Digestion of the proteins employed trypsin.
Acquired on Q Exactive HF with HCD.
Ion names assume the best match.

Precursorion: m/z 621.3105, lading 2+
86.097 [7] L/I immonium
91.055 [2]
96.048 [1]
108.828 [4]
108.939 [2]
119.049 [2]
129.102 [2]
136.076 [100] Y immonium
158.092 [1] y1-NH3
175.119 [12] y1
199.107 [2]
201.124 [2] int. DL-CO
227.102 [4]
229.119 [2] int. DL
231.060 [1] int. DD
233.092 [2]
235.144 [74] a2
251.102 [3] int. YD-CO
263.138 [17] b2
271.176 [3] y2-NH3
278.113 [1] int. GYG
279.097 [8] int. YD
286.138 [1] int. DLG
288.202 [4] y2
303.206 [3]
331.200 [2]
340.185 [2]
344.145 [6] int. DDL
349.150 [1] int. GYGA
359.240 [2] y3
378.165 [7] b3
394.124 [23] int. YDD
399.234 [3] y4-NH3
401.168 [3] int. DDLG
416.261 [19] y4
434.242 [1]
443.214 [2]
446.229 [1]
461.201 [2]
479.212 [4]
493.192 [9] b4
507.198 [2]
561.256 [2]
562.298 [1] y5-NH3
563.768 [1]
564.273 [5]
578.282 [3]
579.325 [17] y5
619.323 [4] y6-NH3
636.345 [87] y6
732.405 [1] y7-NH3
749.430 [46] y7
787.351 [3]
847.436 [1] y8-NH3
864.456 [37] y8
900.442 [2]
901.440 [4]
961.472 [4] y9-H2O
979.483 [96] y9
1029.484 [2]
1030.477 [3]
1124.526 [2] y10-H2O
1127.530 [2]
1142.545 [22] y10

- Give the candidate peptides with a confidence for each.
  VYDDLGYGALR
Certainty: 99%

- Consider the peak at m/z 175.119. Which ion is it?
  m/z 175.119 corresponds to y1, i.e. the last residue (R), charge 1+.

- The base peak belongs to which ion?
  m/z 136.076 = Y immonium; the immonium ion of tyrosine.

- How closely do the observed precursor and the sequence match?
  The mass error is -1.9 ppm, as the calculated m/z is 621.3117.